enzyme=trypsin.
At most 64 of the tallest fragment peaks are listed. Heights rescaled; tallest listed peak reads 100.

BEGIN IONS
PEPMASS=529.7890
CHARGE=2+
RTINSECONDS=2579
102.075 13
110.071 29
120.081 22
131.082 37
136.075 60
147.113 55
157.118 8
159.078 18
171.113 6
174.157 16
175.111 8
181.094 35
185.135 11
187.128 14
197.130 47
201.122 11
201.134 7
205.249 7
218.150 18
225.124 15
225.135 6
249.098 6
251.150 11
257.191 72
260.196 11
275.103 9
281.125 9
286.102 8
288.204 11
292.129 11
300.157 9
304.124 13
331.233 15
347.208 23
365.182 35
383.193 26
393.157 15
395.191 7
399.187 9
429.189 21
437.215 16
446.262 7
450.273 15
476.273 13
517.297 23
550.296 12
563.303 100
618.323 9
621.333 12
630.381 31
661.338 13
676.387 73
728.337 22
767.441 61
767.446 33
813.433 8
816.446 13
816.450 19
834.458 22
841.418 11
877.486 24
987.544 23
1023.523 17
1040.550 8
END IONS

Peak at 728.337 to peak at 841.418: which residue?
The match is leucine or isoleucine (L/I): gap 113.081, residue mass 113.084.

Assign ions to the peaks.
m/z 110.071: imm(H)
m/z 136.075: imm(Y)
m/z 147.113: y(1)
m/z 201.122: y(2)-NH3
m/z 218.150: y(2)
m/z 275.103: b(2)-NH3
m/z 292.129: b(2)
m/z 300.157: internal LAD
m/z 331.233: y(3)
m/z 429.189: b(3)
m/z 437.215: internal HLAD
m/z 446.262: y(4)
m/z 517.297: y(5)
m/z 630.381: y(6)
m/z 728.337: b(6)
m/z 767.441: y(7)
m/z 841.418: b(7)
m/z 877.486: y(8)-H2O

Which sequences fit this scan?
YQHLADLAK
Confidence in the match: 90%
Runners-up: n/a

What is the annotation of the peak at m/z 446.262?
The signal at m/z 446.262 is annotated y(4): the last 4 residues (DLAK), charge 1+.

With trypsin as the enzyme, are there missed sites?
No.